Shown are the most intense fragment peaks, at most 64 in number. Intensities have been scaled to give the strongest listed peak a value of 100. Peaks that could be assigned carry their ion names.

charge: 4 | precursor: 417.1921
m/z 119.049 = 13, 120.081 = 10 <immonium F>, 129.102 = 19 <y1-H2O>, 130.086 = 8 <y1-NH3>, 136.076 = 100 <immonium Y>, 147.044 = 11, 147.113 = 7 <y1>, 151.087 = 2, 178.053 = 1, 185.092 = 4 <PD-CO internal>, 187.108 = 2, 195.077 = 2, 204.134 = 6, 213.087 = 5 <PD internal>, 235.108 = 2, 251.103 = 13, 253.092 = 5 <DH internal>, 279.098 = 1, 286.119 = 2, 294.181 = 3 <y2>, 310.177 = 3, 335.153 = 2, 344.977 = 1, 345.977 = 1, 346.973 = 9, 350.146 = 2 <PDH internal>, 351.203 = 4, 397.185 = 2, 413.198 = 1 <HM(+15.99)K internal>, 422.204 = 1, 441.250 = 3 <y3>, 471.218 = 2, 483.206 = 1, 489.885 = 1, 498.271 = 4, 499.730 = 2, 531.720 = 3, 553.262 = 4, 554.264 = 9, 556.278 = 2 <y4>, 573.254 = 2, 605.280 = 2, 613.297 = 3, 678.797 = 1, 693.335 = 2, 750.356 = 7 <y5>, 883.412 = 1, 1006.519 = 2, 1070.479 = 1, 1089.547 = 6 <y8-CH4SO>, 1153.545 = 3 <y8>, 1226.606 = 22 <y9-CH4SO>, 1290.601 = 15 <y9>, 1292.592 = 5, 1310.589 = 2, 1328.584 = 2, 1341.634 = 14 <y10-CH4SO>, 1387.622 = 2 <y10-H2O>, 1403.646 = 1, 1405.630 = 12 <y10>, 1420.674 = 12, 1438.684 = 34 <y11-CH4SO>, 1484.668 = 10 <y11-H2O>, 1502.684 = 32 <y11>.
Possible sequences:
  YPDHM(+15.99)KQH(+57.02)DFFK (doubtful)
  YPDHM(+15.99)KQHD(+57.02)FFK (doubtful)

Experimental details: Sample: Flavobacterium johnsoniae. Recorded for this sample: strain: CJ1827 (streptomycin-resistant derivative of ATCC 17061); material: cell lysate; medium: Casitone Yeast Extract (CYE); extract: anti-GFP co-immunoprecipitation after DSSO cross-linking. Peptides were produced with trypsin as the protease. Instrument | Q Exactive Plus. Processing: isotope clusters collapsed and converted to charge 1; other peaks left as measured.